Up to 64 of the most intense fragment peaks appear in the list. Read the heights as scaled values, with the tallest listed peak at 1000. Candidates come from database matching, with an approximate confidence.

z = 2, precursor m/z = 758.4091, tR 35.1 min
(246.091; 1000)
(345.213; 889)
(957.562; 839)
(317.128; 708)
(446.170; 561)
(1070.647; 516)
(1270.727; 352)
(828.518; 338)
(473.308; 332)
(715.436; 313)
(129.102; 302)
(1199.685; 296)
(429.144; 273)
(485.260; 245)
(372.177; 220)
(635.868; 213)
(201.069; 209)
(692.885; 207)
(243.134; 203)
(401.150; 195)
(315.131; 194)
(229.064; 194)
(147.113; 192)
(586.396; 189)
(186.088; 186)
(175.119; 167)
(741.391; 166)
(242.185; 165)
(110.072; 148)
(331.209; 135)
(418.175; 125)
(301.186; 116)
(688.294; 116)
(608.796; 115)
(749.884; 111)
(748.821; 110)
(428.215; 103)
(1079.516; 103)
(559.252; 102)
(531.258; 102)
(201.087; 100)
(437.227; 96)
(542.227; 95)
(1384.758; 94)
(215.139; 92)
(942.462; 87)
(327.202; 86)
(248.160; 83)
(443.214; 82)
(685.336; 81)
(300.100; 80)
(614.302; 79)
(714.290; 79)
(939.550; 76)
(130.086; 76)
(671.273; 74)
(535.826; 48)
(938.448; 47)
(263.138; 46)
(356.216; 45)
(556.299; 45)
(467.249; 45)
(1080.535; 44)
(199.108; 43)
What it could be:
1. MNAEIEIELKPTK, high
PTMs: none | Elemental formula: C66H114N16O22S | Monoisotopic mass: 1514.8014 Da | Mass error: +1.5 ppm | Bonds covered: 12 of 12 | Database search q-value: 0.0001 | Source protein: Vitellogenin (PSYICH_LOCUS4678, A0A9P0GB72) | Observed mass: 1514.804 Da
Peak assignments: 129.102 = y1-H2O, 130.086 = y1-NH3, 147.113 = y1, 186.088 = internal NA, 199.108 = internal PT, 201.087 = internal AE, 215.139 = internal EI-CO, 229.064 = b2-NH3, 242.185 = internal LK, 243.134 = internal EI, 246.091 = b2, 248.160 = y2, 300.100 = b3-NH3, 315.131 = internal NAE, 317.128 = b3, 327.202 = y3-H2O, 345.213 = y3, 356.216 = internal IEI, 372.177 = internal EIE, 418.175 = a4, 428.215 = internal NAEI, 429.144 = b4-NH3, 443.214 = internal AEIE, 446.170 = b4, 473.308 = y4, 485.260 = internal EIEI, 531.258 = a5, 535.826 = y9++, 542.227 = b5-NH3, 559.252 = b5, 586.396 = y5, 635.868 = y11++, 671.273 = b6-NH3, 688.294 = b6, 692.885 = y12++, 715.436 = y6, 828.518 = y7, 939.550 = y8-H2O, 957.562 = y8, 1070.647 = y9, 1199.685 = y10, 1270.727 = y11, 1384.758 = y12

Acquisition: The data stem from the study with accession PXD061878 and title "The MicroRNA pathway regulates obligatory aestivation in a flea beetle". The origin of the sample is Psylliodes chrysocephalus. Sample conditions: material: whole body, adult females (pool of 4). Protease for the digest: trypsin. Fragmentation by HCD; spectra measured on Q Exactive.